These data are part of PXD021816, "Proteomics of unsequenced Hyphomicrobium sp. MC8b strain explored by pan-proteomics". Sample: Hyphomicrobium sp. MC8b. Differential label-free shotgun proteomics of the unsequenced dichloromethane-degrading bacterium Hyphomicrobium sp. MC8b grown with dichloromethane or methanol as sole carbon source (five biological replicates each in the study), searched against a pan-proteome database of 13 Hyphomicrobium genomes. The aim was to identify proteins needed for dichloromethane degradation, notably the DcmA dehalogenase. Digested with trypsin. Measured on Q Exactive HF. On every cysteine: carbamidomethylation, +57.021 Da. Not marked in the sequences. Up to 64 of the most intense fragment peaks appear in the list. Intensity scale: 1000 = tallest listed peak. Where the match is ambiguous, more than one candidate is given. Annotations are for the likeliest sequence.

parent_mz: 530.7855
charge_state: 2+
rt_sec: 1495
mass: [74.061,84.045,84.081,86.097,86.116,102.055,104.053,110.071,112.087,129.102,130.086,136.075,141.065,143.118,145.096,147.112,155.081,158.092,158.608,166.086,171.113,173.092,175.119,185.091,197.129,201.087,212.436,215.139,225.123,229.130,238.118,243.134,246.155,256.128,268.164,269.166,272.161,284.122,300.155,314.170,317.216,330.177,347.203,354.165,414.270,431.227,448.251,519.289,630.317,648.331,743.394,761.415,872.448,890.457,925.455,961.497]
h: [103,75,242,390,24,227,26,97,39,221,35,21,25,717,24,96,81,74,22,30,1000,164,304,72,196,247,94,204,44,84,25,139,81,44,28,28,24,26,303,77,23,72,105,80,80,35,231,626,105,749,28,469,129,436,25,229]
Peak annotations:
175.12  y1 +R
246.16  y2 +A
347.20  y3 +T
448.25  y4 +T
519.29  y5 +A
648.33  y6 +E
761.42  y7 +L
890.46  y8 +E
961.50  y9 +A
171.11  b2 +VA
300.16  b3 +E
158.09  y1-NH3
229.13  y2-NH3
330.18  y3-NH3
431.23  y4-NH3
630.32  y6-H2O
872.45  y8-H2O
143.12  a2
272.16  a3
145.10  int AT-CO
155.08  int AT-H2O
173.09  int AT
201.09  int AE
215.14  int EL-CO
225.12  int EL-H2O
243.13  int EL
314.17  int AEL
74.06  imm. T
84.05  imm. E-H2O
86.10  imm. L/I
102.06  imm. E
112.09  imm. R-NH3
Proposed peptide: VAELEATTAR (very strong, 99%)
Share of listed intensity explained: 83%
Bonds covered: 9 of 9